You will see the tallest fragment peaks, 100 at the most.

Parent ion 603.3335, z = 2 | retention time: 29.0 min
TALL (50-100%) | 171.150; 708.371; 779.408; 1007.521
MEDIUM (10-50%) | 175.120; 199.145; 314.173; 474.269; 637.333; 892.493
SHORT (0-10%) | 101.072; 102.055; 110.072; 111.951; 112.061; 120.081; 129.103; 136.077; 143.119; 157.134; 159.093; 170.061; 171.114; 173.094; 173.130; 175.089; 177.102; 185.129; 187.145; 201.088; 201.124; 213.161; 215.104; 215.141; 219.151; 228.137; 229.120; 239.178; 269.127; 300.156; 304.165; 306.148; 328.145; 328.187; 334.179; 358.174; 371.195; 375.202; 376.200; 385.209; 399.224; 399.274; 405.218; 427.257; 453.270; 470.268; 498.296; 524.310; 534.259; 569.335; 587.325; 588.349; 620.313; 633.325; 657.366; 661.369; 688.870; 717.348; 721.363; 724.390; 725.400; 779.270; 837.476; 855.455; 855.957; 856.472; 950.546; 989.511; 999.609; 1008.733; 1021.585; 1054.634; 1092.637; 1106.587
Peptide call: VVDLAAYVAER (confidence 0.99)
PTMs: none; Molecular formula: C54H88N14O17; Theoretical neutral mass: 1204.6452 Da; Share of listed intensity explained: 83%; Neutral mass: 1204.652 Da
What each peak is: immonium E = 102.055; immonium Y = 136.077; internal-VA-CO = 143.119; internal-LA-CO = 157.134; internal-VA = 171.114; a2 = 171.150; internal-AE-CO = 173.094; y1 = 175.120; internal-LA = 185.129; b2 = 199.145; internal-AE = 201.088; internal-DL-CO = 201.124; internal-VD = 215.104; internal-DL = 229.120; internal-DLA = 300.156; y2 = 304.165; internal-AAY = 306.148; b3 = 314.173; internal-VDL = 328.187; internal-AYV = 334.179; y3-NH3 = 358.174; internal-DLAA = 371.195; y3 = 375.202; internal-VDLA = 399.224; internal-AAYV = 405.218; b4 = 427.257; y4 = 474.269; b5 = 498.296; b6 = 569.335; y5-NH3 = 620.313; y5 = 637.333; y6 = 708.371; y7 = 779.408; y8 = 892.493; y9-H2O = 989.511; y9 = 1007.521; y10 = 1106.587

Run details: Sample: Acididesulfobacillus acetoxydans. Digested with trypsin. MS instrument: Orbitrap Exploris 480 | fragmentation: HCD.